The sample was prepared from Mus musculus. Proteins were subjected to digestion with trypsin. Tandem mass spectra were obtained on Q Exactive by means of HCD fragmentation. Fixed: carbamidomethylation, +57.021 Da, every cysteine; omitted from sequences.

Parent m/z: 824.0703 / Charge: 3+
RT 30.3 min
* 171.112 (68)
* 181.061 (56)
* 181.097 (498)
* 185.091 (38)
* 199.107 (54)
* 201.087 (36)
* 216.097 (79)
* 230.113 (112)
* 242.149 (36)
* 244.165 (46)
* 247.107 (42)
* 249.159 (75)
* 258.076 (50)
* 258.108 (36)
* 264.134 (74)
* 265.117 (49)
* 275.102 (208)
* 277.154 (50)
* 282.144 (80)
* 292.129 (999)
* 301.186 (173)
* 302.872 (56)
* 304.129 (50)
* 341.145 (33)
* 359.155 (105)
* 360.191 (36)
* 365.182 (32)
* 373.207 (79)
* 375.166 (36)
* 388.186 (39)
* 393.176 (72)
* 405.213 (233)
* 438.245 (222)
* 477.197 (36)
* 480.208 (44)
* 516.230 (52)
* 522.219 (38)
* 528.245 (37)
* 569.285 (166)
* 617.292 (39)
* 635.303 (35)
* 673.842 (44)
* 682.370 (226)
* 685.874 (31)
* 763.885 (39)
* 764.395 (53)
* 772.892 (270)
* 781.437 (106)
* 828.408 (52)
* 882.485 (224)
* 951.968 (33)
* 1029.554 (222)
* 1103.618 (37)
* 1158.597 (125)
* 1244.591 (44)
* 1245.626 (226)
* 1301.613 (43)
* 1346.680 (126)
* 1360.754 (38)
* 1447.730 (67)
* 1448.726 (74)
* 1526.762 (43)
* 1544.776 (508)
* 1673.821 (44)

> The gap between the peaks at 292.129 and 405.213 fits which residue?
The observed gap, 113.084, agrees with the residue mass of leucine or isoleucine (L/I), 113.084.

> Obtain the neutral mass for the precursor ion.
Multiplying (m/z − 1.00728) by 3 gives a neutral mass of 2469.189 Da.

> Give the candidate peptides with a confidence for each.
YQLYTGAEPTTSEFTVLMHGPK 99%

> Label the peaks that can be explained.
b_2 292.129 | y_14 1544.776 | internal PT-H2O 181.097 | y_14^2 772.892 | b_3 405.213 | y_11 1245.626 | y_6 682.370 | y_8 882.485 | y_9 1029.554 | y_4 438.245 | b_2-NH3 275.102 | y_3 301.186 | y_5 569.285 | y_12 1346.680 | y_10 1158.597 | internal TGA 230.113 | y_7 781.437 | internal TGAE 359.155 | internal LY-CO 249.159 | a_2 264.134 | y_13 M+1 1448.726 | internal YTGA 393.176 | internal PT-CO 171.112 | y_13 1447.730 | internal PT 199.107 | y_15-H2O^2 828.408 | internal PTTSE 516.230 | internal LY 277.154 | internal YT 265.117 | y_2 244.165 | y_15 1673.821 | y_12^2 673.842 | y_14-H2O 1526.762 | internal YT-H2O 247.107 | y_14-H2O^2 763.885 | b_3-NH3 388.186 | internal AE 201.087 | internal QL 242.149 | internal GAE 258.108 | y_18^2 951.968

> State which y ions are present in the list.
y2, y3, y4, y5, y6, y7, y8, y9, y10, y11, y12, y13, y14, y15 and y18.

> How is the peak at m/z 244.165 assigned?
The m/z 244.165 peak is y_2, meaning the last 2 residues (PK), charge 1+.

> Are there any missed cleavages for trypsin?
It has none.

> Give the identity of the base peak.
m/z 292.129: b_2, the first 2 residues (YQ), charge 1+.